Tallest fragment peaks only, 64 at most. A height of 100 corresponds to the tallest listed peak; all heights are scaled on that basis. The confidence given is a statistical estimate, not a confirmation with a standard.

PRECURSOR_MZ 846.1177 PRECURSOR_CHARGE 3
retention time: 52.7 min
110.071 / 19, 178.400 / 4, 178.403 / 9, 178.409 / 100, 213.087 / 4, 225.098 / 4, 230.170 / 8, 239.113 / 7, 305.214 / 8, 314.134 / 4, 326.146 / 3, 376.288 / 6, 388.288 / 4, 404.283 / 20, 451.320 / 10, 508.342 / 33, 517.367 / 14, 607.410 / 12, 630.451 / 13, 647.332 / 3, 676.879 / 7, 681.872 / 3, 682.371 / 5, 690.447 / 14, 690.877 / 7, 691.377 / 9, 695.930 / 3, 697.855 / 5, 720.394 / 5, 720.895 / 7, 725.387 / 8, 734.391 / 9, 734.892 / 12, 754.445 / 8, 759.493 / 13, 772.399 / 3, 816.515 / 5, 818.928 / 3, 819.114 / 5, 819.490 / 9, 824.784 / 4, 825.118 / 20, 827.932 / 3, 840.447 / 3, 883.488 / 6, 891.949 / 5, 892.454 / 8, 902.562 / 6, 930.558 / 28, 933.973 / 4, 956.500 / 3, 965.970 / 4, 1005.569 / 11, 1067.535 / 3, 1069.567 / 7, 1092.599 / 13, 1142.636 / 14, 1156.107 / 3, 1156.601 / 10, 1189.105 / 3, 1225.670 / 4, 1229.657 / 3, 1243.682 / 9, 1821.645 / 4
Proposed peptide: (+304.21)-VLLEGNPDTHSWEM(+15.99)VGK(+304.21)
Posterior probability: 0.99
Elemental formula: C100[13C]14H180N24[15N]4O34S; Monoisotopic mass: 2535.3289 Da; Matched intensity: 66%; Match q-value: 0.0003; Protein: Ubiquitin-associated protein 2-like (UBAP2L, Q14157); Protein's organism: Homo sapiens; Precursor neutral mass: 2535.331 Da
Peak labels: 110.071 immonium H, 213.087 internal PD, 225.098 internal HS, 239.113 internal TH, 305.214 cleaved tag, 314.134 internal PDT, 326.146 internal THS, 376.288 a1, 404.283 b1, 451.320 y1, 508.342 y2, 517.367 b2, 607.410 y3, 630.451 b3, 647.332 y8^2+, 681.872 b10-H2O^2+, 682.371 b10-H2O^2+ 13C, 690.447 y4-CH4SO, 690.877 b10^2+, 691.377 b10^2+ 13C, 697.855 y9^2+, 725.387 b11-H2O^2+, 734.391 b11^2+, 734.892 b11^2+ 13C, 754.445 y4, 759.493 b4, 816.515 b5, 819.490 y5-CH4SO, 824.784 precursor-CH4SO^3+, 840.447 precursor-NH3^3+, 883.488 y5, 891.949 b13^2+, 892.454 b13^2+ 13C, 902.562 a6, 930.558 b6, 1005.569 y6-CH4SO, 1069.567 y6, 1092.599 y7-CH4SO, 1142.636 b8, 1156.601 y7, 1225.670 b9-H2O, 1229.657 y8-CH4SO, 1243.682 b9

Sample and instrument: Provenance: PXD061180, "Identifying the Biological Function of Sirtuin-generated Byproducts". The sample comes from Homo sapiens. Conditions of this sample: strain: HCT116; material: cell lysate; extract: soluble fraction after 48-58 °C heat gradient; multiplexed treatments: water control, O-acetyl-ADP-ribose, ADP-ribose, nicotinamide, NAD, AMP (1 mM each). The sample was digested using trypsin. Tandem mass spectra were obtained on Orbitrap Fusion Lumos by means of HCD fragmentation.